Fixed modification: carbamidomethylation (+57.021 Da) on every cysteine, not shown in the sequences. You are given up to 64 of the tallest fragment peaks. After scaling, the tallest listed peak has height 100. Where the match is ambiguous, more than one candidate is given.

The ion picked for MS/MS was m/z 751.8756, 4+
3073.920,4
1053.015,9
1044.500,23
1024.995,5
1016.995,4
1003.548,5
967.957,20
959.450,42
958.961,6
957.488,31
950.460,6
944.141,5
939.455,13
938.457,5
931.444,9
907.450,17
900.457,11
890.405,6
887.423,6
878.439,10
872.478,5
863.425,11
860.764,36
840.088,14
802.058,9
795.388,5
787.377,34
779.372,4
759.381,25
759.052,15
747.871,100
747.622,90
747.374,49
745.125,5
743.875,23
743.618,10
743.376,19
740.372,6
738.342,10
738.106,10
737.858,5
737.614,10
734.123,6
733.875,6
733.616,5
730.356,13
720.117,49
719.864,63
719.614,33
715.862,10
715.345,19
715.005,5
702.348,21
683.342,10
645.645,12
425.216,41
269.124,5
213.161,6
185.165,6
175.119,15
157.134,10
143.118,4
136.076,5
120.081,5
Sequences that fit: {"ERMALEGIGIGSGQLGFSRRYGEDYSR": "probable, 90%"}
Molecular formula: C128H202N40O42S; Monoisotopic mass: 3003.4621 Da; Matched intensity: 76%; Bond coverage: 11 of 26; Protein: Epsin-3 (EPN3, Q9H201); Location: 152-178
Assigned peaks: 747.871 (prec-NH3 4+ isotope), 747.622 (prec-NH3 4+), 719.864 (y26 4+ isotope), 747.374 (prec-H2O 4+), 720.117 (y26 4+ 2nd isotope), 959.450 (y17-NH3 2+), 425.216 (y3), 860.764 (b24 3+), 787.377 (b7), 719.614 (y26 4+), 957.488 (b9), 759.381 (a7), 1044.500 (y19-NH3 2+), 702.348 (y19 3+), 967.957 (y17 2+), 759.052 (y21 3+), 175.119 (y1), 939.455 (y16 2+), 730.356 (b6), 645.645 (y17 3+), 900.457 (b8), 863.425 (y24 3+), 683.342 (y18 3+), 738.342 (y12-NH3 2+), 802.058 (y22 3+), 1053.015 (y19 2+), 887.423 (y15-NH3 2+), 958.961 (y17-H2O 2+), 944.141 (b26 3+), 136.076 (imm(Y)), 269.124 (b2-NH3), 737.858 (y12-H2O 2+), 120.081 (imm(F))

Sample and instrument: Sample from Homo sapiens. Digestion: trypsin. Dissociation method: HCD.